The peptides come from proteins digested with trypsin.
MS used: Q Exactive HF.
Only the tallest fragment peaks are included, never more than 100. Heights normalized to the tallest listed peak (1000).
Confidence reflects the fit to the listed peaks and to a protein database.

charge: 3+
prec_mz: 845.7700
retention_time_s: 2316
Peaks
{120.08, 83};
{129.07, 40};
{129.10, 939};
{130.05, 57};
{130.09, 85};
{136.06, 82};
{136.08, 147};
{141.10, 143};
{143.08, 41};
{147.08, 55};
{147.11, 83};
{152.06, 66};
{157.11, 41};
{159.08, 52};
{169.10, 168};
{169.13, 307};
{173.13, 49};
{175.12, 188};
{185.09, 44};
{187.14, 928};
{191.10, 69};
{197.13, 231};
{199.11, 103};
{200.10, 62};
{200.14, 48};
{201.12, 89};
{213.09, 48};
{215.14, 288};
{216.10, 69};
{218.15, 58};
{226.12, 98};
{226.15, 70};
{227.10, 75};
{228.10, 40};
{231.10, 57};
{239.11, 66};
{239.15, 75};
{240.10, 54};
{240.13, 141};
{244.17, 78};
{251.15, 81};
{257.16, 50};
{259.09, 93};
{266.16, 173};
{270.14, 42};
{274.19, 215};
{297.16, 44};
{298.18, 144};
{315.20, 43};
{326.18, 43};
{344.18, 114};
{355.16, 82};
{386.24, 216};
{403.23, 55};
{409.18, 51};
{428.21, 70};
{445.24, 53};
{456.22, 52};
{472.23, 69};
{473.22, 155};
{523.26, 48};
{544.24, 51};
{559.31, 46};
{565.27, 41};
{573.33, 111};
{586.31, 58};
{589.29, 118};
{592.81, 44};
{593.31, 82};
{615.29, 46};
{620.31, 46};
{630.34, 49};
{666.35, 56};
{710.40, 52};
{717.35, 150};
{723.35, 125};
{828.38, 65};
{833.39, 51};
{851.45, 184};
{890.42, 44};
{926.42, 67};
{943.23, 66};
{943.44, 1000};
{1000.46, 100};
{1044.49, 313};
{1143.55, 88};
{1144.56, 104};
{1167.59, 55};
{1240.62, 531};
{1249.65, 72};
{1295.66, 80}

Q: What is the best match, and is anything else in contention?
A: TIEELHKTSQKPVTPEQGEEVR
Confidence: 99%

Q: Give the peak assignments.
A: 157.11 [y1-H2O] | 173.13 [int(VT-CO)] | 175.12 [y1] | 187.14 [a2] | 197.13 [b2-H2O] | 199.11 [int(TP)] | 201.12 [int(VT)] | 215.14 [b2] | 216.10 [int(SQ)] | 226.15 [int(KP)] | 227.10 [int(PE)] | 231.10 [int(EE-CO)] | 251.15 [int(LH)] | 257.16 [y2-NH3] | 259.09 [int(EE)] | 266.16 [int(HK)] | 274.19 [y2] | 298.18 [int(PVT)] | 344.18 [b3] | 355.16 [int(PEQ)] | 403.23 [y3] | 445.24 [int(KTSQ)] | 472.23 [y8++] | 473.22 [b4] | 586.31 [b5] | 589.29 [y5] | 717.35 [y6] | 723.35 [b6] | 828.38 [y7-H2O] | 851.45 [b7] | 926.42 [y8-NH3] | 943.44 [y8] | 1044.49 [y9] | 1143.55 [y10] | 1144.56 [y10 isotope] | 1167.59 [b10] | 1240.62 [y11]

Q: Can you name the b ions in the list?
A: b2, b3, b4, b5, b6, b7 and b10.

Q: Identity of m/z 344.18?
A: m/z 344.18 corresponds to b3, i.e. the first 3 residues (TIE), charge 1+.

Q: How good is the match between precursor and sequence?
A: Error -3.7 ppm vs. calculated m/z 845.7732.

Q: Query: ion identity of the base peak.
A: Assignment for m/z 943.44: y8, i.e. the last 8 residues (PEQGEEVR), charge 1+.